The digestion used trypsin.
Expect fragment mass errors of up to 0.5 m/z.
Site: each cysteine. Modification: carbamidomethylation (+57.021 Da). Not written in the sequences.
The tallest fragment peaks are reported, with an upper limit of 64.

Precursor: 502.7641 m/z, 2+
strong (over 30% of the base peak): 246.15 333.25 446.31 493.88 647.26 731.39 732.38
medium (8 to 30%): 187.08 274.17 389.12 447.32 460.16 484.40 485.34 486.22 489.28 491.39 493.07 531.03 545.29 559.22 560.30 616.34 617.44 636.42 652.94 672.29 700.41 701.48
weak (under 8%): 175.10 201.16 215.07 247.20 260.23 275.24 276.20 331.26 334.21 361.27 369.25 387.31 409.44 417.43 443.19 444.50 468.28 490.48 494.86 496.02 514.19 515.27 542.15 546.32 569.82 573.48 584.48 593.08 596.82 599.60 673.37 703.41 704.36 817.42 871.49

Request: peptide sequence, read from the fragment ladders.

Converting the precursor at m/z 502.7641 (2+) to neutral mass gives 1003.514 Da.

y series, reading in from the C-terminus, initial value water plus a proton (19.018):
y1 175.10: +156.08 = R
y2 276.20: +101.10 = T
y3 333.25: +57.05 = G
y4 446.31: +113.06 = L/I
y5 545.29: +98.98 = V
y6 616.34: +71.05 = A
y7 731.39: +115.05 = D
MH+ - last y ion: 273.13 = a gap consistent with C(+57.02) + L/I, or S + W

We read the b series from the N-terminus, starting from a proton (1.007):
b2 274.17: +273.16 = a gap consistent with C(+57.02) + L/I, or S + W
b3 389.12: +114.95 = D
b4 460.16: +71.04 = A
b5 559.22: +99.06 = V
b6 672.29: +113.07 = L/I
Spacing between the final b ion and MH+ minus water: 314.22 = a gap consistent with K/Q + W

Sequence with mass gaps: [273.16 Da]DAVLGTR. Leu and Ile weigh the same, so both are written L.

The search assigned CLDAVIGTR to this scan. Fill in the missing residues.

C[+57.0215]L accounts for the 273.16 gap (calc. 273.115).
Calculated mass 1003.512 Da; observed 1003.514 Da.

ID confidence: very strong
Ion assignments: 493.88: precursor-H2O 2+, 731.39: y7, 446.31: y4, 333.25: y3, 246.15: a2, 732.38: y7 iso1, 545.29: y5, 616.34: y6, 559.22: b5, 274.17: b2, 389.12: b3, 672.29: b6, 460.16: b4, 447.32: y4 iso1, 560.30: b5 iso1, 276.20: y2, 546.32: y5 iso1, 175.10: y1, 673.37: b6 iso1, 361.27: a3